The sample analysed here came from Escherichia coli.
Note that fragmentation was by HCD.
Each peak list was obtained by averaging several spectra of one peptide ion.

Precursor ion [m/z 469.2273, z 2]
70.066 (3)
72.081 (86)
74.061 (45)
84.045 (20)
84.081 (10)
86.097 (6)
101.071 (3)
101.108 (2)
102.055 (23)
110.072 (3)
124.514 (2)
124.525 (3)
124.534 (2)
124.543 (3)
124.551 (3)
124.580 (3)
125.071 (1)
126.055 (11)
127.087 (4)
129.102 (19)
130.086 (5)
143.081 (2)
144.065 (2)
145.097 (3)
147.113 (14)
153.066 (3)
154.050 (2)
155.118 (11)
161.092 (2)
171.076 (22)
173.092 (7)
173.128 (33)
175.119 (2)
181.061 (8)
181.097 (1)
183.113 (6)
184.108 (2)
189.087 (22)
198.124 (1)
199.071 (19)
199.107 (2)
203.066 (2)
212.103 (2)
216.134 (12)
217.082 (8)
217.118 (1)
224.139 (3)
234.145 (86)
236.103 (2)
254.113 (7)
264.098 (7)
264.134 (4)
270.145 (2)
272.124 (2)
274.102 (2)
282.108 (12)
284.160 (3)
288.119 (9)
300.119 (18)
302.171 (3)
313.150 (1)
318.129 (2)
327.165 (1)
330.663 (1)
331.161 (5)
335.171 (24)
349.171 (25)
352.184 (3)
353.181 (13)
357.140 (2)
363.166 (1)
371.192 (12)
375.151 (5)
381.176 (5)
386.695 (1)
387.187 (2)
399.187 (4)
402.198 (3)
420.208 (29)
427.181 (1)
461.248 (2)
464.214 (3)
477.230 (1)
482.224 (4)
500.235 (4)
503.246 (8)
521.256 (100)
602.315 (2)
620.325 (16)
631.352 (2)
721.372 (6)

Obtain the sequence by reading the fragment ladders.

For precursor m/z 469.2273 and charge 2+: neutral mass 936.440 Da.

Start at 19.018 (water plus a proton) and follow the y series from the C-terminus:
y1 147.113: +128.095 = K
y2 234.145: +87.032 = S
y3 349.171: +115.026 = D
y4 420.208: +71.037 = A
y5 521.256: +101.048 = T
y6 620.325: +99.069 = V
y7 721.372: +101.047 = T
Taking the last y ion from MH+ leaves 216.08 = possibly C + L/I, or D + T, or E + S (order not shown)

b series read N-terminus first; origin at a proton (1.007):
b2 217.082: +216.075 = possibly C + L/I, or D + T, or E + S (order not shown)
b3 318.129: +101.047 = T

Result: (216.075 Da)TVTADSK, incomplete where a mass is shown.

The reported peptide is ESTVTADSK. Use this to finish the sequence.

ES weighs 216.075, for the gap of 216.075.
Its calculated mass is 936.440 Da, and the precursor gives 936.440.

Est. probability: 0.99
Assignments: 147.11: y(1)+ +K; 234.15: y(2)+ +S; 349.17: y(3)+ +D; 420.21: y(4)+ +A; 521.26: y(5)+ +T; 620.33: y(6)+ +V; 721.37: y(7)+ +T; 217.08: b(2)+ +ES; 318.13: b(3)+ +T; 129.10: y(1)-H2O+; 130.09: y(1)-NH3+; 216.13: y(2)-H2O+; 217.12: y(2)-NH3+; 331.16: y(3)-H2O+; 402.20: y(4)-H2O+; 503.25: y(5)-H2O+; 602.32: y(6)-H2O+; 352.18: y(7)-H2O++; 199.07: b(2)-H2O+; 300.12: b(3)-H2O+; 399.19: b(4)-H2O+; 500.24: b(5)-H2O+; 102.06: a(1)+; 189.09: a(2)+; 145.10: internal TA-CO; 173.09: internal TA; 203.07: internal DS; 274.10: internal ADS; 284.16: internal TVT-H2O; 288.12: internal TAD; 302.17: internal TVT; 375.15: internal TADS; 387.19: internal VTAD; 72.08: immonium V; 74.06: immonium T; 84.05: immonium E-H2O; 84.08: immonium K-NH3; 101.11: immonium K